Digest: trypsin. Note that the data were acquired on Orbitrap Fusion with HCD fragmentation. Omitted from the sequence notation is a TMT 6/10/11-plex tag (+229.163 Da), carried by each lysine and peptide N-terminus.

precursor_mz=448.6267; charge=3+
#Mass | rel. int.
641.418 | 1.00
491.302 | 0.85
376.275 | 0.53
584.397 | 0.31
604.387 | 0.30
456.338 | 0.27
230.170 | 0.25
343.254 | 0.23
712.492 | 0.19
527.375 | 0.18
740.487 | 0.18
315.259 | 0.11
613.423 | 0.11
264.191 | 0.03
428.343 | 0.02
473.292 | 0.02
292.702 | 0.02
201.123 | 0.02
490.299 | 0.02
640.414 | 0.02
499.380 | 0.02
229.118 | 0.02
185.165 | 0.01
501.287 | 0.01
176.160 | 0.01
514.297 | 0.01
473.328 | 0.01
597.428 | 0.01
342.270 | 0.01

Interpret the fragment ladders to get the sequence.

Precursor neutral mass is 1342.858 Da (m/z 448.6267, charge state 3+).

The y ladder begins at 19.018 (water plus a proton) and is read from the C-terminus:
y1 376.275: +357.257 = K(+229.16)
y2 491.302: +115.027 = D
y3 604.387: +113.085 = L/I
Step from the final y ion to the whole peptide (MH+): 739.48 = unidentified residues

The b ions, taken from the N-terminus, build up from a proton (1.007):
b1 343.254: +342.247 = L/I with the terminal +229.16
b2 456.338: +113.084 = L/I
b3 527.375: +71.037 = A
b4 584.397: +57.022 = G
b5 641.418: +57.021 = G
b6 740.487: +99.069 = V
MH+ less water exceeds the last b ion by 585.37, corresponding to unidentified residues

ILAGGVIDK is the matched peptide, and its calculated mass is 1342.859 Da. Note that the steps do not separate L from I.

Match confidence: near certain
Ions assigned:
* 376.275 = y1
* 491.302 = y2
* 604.387 = y3
* 343.254 = b1
* 456.338 = b2
* 527.375 = b3
* 584.397 = b4
* 641.418 = b5
* 740.487 = b6
* 473.292 = y2-H2O
* 315.259 = a1
* 428.343 = a2
* 499.380 = a3
* 613.423 = a5
* 712.492 = a6
* 201.123 = internal ID-CO
* 229.118 = internal ID
* 230.170 = tag ion